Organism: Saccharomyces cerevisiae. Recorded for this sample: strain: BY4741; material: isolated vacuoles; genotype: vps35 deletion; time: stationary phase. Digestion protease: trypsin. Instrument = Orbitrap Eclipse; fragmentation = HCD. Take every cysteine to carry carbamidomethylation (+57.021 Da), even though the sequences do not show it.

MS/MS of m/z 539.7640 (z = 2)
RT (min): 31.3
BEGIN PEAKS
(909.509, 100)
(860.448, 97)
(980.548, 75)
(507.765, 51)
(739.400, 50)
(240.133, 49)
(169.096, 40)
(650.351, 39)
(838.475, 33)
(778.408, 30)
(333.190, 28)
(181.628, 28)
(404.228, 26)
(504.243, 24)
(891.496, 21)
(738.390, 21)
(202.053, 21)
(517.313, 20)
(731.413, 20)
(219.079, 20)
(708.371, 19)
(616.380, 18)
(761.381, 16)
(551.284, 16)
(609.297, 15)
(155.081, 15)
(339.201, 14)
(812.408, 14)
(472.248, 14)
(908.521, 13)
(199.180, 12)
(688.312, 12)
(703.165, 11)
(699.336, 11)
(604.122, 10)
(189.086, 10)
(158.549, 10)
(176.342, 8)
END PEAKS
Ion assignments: y2 at 333.190, y3 at 404.228, y4 at 517.313, y5 at 616.380, y6 at 731.413, y7 at 860.448, y8 2+ at 504.243, b2 at 219.079, y8-CH4SO 2+ at 472.248, b2-CH4SO at 155.081, prec-CH4SO 2+ at 507.765
What it could be:
1. AM(ox)EDVIAWK - 99%
Mods: oxidation on M2
Elemental formula: C48H75N11O15S
Monoisotopic mass: 1077.5165 Da
Precursor error: -2.8 ppm
Intensity explained: 32%
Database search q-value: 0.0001
Taxon: Saccharomyces cerevisiae